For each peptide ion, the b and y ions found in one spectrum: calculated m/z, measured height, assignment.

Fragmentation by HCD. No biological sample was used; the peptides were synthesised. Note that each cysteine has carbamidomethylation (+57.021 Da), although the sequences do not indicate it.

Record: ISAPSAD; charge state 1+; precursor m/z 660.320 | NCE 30
292.114	2	y3
369.213	3	b4
389.167	100	y4
456.245	3	b5
460.204	24	y5
527.282	7	b6
547.236	3	y6

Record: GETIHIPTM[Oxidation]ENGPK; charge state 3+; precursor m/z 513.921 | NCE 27
187.071	44	b2
244.166	2	y2
288.119	6	b3
301.187	3	y3
346.158	3	y6^2
374.703	2	b7^2
415.230	5	y4
425.227	1	b8^2
445.208	40	y8^2
501.750	5	y9^2
538.262	10	b5
544.273	14	y5
570.279	34	y10^2
626.821	14	y11^2
651.346	9	b6
677.345	100	y12^2
691.308	17	y6
741.867	1	y13^2
792.356	8	y7
889.408	62	y8
1002.492	10	y9
1139.551	2	y10

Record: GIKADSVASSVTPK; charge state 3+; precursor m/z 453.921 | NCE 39
147.113	25	y1
171.113	10	b2
244.166	100	y2
299.208	2	b3
345.213	25	y3
370.245	7	b4
438.245	1	y9^2
444.282	5	y4
485.272	8	b5
531.314	14	y5
572.304	25	b6
618.346	23	y6
671.372	11	b7
689.383	13	y7

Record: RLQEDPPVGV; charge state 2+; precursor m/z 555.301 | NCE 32
118.086	8	y1
175.108	24	y2
270.192	1	b2
321.664	7	b5^2
370.190	32	b6^2
371.229	5	y4
398.251	4	b3
418.717	5	b7^2
468.282	15	y5
527.294	6	b4
642.321	100	b5
739.373	48	b6
935.495	21	b8
992.516	8	b9

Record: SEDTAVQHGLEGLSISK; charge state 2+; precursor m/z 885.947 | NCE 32
147.113	30	y1
217.082	12	b2
234.145	100	y2
332.109	37	b3
347.229	15	y3
433.157	17	b4
434.261	44	y4
504.194	53	b5
604.366	33	y6
634.354	9	y12^2
669.872	12	y13^2
720.396	34	y14^2
733.409	10	y7
846.493	15	y8
868.380	32	b8
903.515	60	y9
1038.485	13	b10
1040.573	79	y10
1167.528	32	b11
1168.632	33	y11
1267.700	43	y12
1337.633	9	b13

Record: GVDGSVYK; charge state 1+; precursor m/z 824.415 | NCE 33
147.113	20	y1
157.097	8	b2
272.124	12	b3
310.176	100	y2
329.146	8	b4
409.245	31	y3
416.178	45	b5
496.277	10	y4
515.246	12	b6
553.298	45	y5
668.325	24	y6

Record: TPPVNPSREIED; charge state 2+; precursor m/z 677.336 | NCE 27
199.108	34	b2
263.087	4	y2
296.160	6	b3
395.229	9	b4
489.754	3	b9^2
509.272	13	b5
546.296	8	b10^2
578.286	35	y10^2
610.817	19	b11^2
626.812	100	y11^2
748.347	1	y6
845.400	31	y7
959.443	20	y8
978.500	2	b9
1058.511	7	y9
1091.584	5	b10
1155.564	64	y10

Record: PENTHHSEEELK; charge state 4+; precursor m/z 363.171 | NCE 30
147.113	100	y1
227.103	36	b2
239.442	14	b6^3
260.197	59	y2
268.453	7	b7^3
290.130	2	b5^2
311.467	6	b8^3
341.146	17	b3
354.481	2	b9^3
358.659	48	b6^2
389.239	11	y3
402.175	36	b7^2
442.193	9	b4
466.696	28	b8^2
504.741	2	y8^2
518.282	18	y4
531.218	18	b9^2
579.252	46	b5
716.311	8	b6
734.357	5	y6
871.416	2	y7

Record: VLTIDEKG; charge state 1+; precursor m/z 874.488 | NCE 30
204.134	46	y2
213.160	63	b2
314.207	100	b3
333.177	40	y3
427.292	9	b4
448.204	68	y4
542.318	31	b5
561.288	35	y5
662.336	41	y6
671.361	12	b6
775.420	8	y7
799.456	5	b7